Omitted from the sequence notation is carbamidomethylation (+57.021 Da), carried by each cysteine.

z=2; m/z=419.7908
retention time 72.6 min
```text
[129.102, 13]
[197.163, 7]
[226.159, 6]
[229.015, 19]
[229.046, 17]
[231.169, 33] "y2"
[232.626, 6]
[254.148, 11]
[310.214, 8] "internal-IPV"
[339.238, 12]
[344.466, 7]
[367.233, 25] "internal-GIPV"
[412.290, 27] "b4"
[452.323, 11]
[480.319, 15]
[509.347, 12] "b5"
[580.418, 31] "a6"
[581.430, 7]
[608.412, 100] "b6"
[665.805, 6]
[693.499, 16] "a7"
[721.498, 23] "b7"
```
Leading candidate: LKGIPVLV (tentative, 45%) or KLLGPVLV (speculative, 35%)
More than one peptide fits the precursor and some of the fragments.
Neutral mass: 837.567 Da

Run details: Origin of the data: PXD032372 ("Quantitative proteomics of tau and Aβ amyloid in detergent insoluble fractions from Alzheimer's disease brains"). Organism: Homo sapiens. Sample details: material: frontal cortex; clinical group: Alzheimer's disease. Proteolysis: Lys-N. Tandem mass spectra were obtained on Orbitrap Eclipse by means of HCD fragmentation.